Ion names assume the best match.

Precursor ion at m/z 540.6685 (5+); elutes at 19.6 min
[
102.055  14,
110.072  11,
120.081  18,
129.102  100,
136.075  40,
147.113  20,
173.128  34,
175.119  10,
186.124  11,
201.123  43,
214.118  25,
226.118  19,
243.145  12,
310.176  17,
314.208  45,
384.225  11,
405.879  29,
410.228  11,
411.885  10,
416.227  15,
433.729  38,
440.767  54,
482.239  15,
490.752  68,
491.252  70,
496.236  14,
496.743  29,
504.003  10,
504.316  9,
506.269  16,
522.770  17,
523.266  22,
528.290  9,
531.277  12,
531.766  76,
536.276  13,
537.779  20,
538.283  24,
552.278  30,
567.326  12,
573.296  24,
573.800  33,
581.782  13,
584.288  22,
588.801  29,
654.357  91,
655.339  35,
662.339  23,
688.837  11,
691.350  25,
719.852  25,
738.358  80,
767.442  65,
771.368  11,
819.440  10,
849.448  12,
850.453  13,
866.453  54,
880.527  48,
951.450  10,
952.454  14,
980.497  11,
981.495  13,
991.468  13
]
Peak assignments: y_1 +R at 175.119, y_4 +PYA at 506.269, y_6 +GQ at 691.350, y_7 +K at 819.440, y_7²⁺ at 410.228, y_10²⁺ +DEI at 588.801, y_12²⁺ +DF at 719.852, b_6 at 662.339, b_11²⁺ at 581.782, b_13²⁺ +VD at 688.837, y_9-NH3²⁺ at 522.770, a_1 at 102.055, imm. H at 110.072, imm. F at 120.081, imm. Y at 136.075
Interpretation: EAHAPRDKDAAVDFDEIKGQPYAR
ID confidence: 0.90
Molecular formula: C117H179N35O39
Precursor mass error: -1.4 ppm
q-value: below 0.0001
Protein: Mg chelatase, subunit ChlI (Amuc_0788, B2UQ87)
Organism: Akkermansia muciniphila
Order not fixed by the main ion series: E1-R6, D7-A11, D15-I17, G19-Q20, P21-A23
Probable second peptide in the scan: SLLISTYKR (2+), giving b_2 at 201.123, b_3 at 314.208, y_4 at 567.326, y_5 at 654.357, y_6 at 767.442, y_7 at 880.527

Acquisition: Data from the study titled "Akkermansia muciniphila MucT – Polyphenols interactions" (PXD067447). Sample from Akkermansia muciniphila ATCC BAA-835. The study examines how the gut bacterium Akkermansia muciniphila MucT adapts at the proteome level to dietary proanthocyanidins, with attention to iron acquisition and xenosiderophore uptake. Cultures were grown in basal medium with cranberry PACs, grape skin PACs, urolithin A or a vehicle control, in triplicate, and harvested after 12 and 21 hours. Sample conditions: strain: MucT (ATCC BAA-835); material: cells; medium: basal medium; treatment: vehicle control; time: 12 h. Cleaved with trypsin. Measured on Orbitrap Exploris 480 (HCD).